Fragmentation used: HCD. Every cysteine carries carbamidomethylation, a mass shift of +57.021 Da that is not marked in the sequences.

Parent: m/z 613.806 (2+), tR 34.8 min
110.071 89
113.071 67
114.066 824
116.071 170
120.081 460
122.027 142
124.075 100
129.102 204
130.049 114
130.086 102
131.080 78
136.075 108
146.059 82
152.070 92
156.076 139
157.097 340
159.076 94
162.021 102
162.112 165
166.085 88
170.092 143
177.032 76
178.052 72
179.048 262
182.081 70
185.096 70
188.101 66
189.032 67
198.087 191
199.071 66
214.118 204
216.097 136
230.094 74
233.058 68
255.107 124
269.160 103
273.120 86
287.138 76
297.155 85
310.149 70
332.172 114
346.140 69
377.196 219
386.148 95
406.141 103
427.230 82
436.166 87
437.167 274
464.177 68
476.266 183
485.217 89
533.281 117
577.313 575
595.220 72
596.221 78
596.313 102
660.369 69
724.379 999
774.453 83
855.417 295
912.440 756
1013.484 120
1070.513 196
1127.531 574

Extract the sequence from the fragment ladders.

The precursor at m/z 613.806 with charge 2+ has a neutral mass of 1225.597 Da.

y series, C-terminal end first, starting from the mass of water plus a proton (19.018):
y(n) 377.196: +358.178 = a stretch of undetermined residues
y(n) 476.266: +99.070 = V
y(n) 577.313: +101.047 = T
y(n) 724.379: +147.066 = F
y(n) 855.417: +131.038 = M
y(n) 912.440: +57.023 = G
y(n) 1013.484: +101.044 = T
y(n) 1070.513: +57.029 = G
y(n) 1127.531: +57.018 = G
From: last y ion; to: whole peptide (MH+); difference: 99.07 = V

b ions in order from the N-terminus, measured from a proton (1.007):
b(n) 157.097: +156.090 = maybe R, or G + V; order not shown
b(n) 214.118: +57.021 = G

Reading, N- to C-terminus: VGGTGMFTV<gap 358.178> (unresolved stretches are given as masses).

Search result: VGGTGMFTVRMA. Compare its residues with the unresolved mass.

Gap 358.178 -> RMA (358.179)
Whole peptide: calculated 1225.595 Da, measured 1225.597.

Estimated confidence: very high
Fragment matches:
| m/z | ion |
|---|---|
| 120.081 | immonium F |
| 129.102 | a2 |
| 131.080 | internal GT-CO |
| 157.097 | b2 |
| 159.076 | internal GT |
| 198.087 | internal GGT-H2O |
| 214.118 | b3 |
| 216.097 | internal GGT |
| 273.120 | internal GGTG |
| 297.155 | b4-H2O |
| 377.196 | y3 |
| 476.266 | y4 |
| 485.217 | b6-H2O |
| 577.313 | y5 |
| 724.379 | y6 |
| 855.417 | y7 |
| 912.440 | y8 |
| 1013.484 | y9 |
| 1070.513 | y10 |
| 1127.531 | y11 |